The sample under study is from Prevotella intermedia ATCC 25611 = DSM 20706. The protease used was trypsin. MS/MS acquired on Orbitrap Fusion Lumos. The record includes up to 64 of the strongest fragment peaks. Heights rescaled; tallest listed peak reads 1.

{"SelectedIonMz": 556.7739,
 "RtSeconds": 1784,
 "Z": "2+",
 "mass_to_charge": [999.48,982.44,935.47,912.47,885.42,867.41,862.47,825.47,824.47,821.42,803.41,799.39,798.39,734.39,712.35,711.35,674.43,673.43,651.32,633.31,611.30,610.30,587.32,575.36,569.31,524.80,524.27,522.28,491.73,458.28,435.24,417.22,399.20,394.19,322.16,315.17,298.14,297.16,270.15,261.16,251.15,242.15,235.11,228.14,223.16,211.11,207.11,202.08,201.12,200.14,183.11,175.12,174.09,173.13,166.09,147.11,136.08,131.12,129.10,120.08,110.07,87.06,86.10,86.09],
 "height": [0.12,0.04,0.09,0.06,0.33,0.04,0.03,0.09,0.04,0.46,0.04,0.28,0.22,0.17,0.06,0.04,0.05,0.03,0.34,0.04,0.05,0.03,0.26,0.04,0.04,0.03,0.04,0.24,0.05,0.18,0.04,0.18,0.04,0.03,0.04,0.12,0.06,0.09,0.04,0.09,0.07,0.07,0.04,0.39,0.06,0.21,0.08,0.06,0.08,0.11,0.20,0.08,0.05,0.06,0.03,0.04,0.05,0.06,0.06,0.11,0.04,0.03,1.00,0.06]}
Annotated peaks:
| m/z | ion |
|---|---|
| 86.10 | imm(L/I) |
| 87.06 | imm(N) |
| 120.08 | imm(F) |
| 173.13 | int. SL-CO |
| 174.09 | int. NS-CO |
| 175.12 | y1 |
| 183.11 | int. SL-H2O |
| 200.14 | a2 |
| 201.12 | int. SL |
| 202.08 | int. NS |
| 207.11 | int. SF-CO |
| 211.11 | b2-NH3 |
| 228.14 | b2 |
| 235.11 | int. SF |
| 297.16 | b3-H2O |
| 298.14 | b3-NH3 |
| 315.17 | b3 |
| 322.16 | y2 |
| 435.24 | y3 |
| 458.28 | y4-CH4SO |
| 522.28 | y4 |
| 587.32 | y5-CH4SO |
| 633.31 | y5-H2O |
| 651.32 | y5 |
| 734.39 | y6-CH4SO |
| 798.39 | y6 |
| 821.42 | y7-CH4SO |
| 867.41 | y7-H2O |
| 885.42 | y7 |
| 935.47 | y8-CH4SO |
| 982.44 | y8-NH3 |
First choice: LNSFESLM[Oxidation]R (0.99)
Formula: C47H77N13O16S
Calculated monoisotopic mass: 1111.5332 Da
Precursor error: +0.0 ppm
Share of listed intensity explained: 72%
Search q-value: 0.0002
Neutral mass: 1111.533 Da
Stretches of unproven order: L1-N2